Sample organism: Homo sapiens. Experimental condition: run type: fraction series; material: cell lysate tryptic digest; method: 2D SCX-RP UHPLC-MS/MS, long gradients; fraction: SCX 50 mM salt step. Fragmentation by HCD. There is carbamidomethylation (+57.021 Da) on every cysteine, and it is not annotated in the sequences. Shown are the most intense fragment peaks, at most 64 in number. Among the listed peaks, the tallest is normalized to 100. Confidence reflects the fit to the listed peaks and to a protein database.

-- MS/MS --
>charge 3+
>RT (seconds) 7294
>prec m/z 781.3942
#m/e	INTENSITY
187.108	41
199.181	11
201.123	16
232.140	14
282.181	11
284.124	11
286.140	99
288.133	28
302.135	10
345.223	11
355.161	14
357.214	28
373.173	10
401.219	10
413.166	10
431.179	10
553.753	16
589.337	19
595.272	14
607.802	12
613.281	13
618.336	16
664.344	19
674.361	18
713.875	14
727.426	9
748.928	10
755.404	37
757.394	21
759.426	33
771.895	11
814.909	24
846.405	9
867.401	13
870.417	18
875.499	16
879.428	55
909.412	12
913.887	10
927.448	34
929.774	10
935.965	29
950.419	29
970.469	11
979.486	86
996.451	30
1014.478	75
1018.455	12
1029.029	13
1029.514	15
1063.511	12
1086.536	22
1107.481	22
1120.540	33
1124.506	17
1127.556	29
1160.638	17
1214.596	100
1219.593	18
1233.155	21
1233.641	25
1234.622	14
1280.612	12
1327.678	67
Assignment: VADVSIEDSVISLSGDHCIIGR, 99%
PTMs: only the fixed ones; Elemental formula: C98H164N28O36S; Monoisotopic mass: 2341.1584 Da; Error: +1.0 ppm; Matched intensity: 60%; Bond coverage: 18 of 21; Organism: Homo sapiens
Peak assignments: {"int VS": 187.11, "int SI": 201.12, "y2": 232.14, "int DVS-H2O": 284.12, "b3": 286.14, "int DVS": 302.14, "y3": 345.22, "int ADVS": 373.17, "int EDSV": 431.18, "y11^2": 607.80, "y5": 618.34, "y12^2": 664.34, "y13^2": 713.88, "y6": 755.40, "y14^2": 757.39, "y15^2": 814.91, "y7": 870.42, "y16^2": 879.43, "y8": 927.45, "y17^2": 935.97, "y18-H2O^2": 970.47, "y18^2": 979.49, "y9": 1014.48, "y19^2": 1029.03, "y20^2": 1086.54, "y10": 1127.56, "y11": 1214.60, "y12": 1327.68}